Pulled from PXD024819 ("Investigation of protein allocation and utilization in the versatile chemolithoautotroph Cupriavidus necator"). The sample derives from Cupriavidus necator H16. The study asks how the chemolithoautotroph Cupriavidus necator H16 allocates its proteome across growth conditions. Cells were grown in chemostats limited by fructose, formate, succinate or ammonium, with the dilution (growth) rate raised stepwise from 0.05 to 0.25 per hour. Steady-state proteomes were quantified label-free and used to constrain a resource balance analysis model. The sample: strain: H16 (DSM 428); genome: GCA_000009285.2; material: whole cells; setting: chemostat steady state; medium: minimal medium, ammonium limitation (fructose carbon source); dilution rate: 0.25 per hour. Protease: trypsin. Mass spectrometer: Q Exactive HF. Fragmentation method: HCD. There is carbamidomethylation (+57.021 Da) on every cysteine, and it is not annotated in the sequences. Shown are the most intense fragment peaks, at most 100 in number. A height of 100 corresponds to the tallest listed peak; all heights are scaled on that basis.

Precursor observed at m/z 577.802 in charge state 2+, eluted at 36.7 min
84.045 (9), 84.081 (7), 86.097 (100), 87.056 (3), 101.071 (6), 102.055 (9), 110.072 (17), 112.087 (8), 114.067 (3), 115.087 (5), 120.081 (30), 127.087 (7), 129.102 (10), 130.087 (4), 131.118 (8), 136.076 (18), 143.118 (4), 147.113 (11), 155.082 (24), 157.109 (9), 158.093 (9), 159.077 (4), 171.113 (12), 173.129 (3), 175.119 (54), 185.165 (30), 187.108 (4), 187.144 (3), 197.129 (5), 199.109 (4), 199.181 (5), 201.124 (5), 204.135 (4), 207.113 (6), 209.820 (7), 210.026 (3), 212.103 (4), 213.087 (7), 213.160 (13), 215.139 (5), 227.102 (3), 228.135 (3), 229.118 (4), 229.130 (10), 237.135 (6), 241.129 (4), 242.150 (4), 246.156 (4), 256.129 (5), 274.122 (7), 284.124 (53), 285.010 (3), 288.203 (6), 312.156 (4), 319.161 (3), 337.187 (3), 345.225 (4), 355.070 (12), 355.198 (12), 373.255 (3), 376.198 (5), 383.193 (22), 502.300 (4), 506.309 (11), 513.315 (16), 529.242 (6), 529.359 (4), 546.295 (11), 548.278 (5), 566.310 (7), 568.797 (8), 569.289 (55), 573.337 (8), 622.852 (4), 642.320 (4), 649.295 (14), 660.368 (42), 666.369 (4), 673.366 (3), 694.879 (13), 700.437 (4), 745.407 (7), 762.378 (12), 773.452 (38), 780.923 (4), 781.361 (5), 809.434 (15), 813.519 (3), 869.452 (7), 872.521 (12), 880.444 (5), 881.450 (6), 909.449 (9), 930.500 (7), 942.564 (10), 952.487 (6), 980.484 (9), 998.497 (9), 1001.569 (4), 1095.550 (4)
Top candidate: RESFELFAR
How sure: 0.99
Alternatives: none close
Modifications: none | Elemental formula: C52H79N15O15 | Monoisotopic mass: 1153.5880 Da | Bond coverage: 6 of 8 | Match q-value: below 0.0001 | Source protein: Protein translocase subunit SecA (secA, Q0K6N3) | Residues: 815-823 | Precursor neutral mass: 1153.589 Da
Annotation: {"175.12": "y1+ +R", "246.16": "y2+ +A", "506.31": "y4+ +LF", "869.45": "y7+ +SFE", "998.50": "y8+ +E", "649.30": "b5+", "762.38": "b6+ +L", "909.45": "b7+ +F", "980.48": "b8+ +A", "157.11": "y1-H2O+", "158.09": "y1-NH3+", "229.13": "y2-NH3+", "376.20": "y3-NH3+", "881.45": "a7+", "952.49": "a8+", "568.80": "precursor-H2O++", "569.29": "precursor-NH3++", "84.05": "imm E-H2O", "86.10": "imm L/I", "102.06": "imm E", "112.09": "imm R-NH3", "120.08": "imm F"}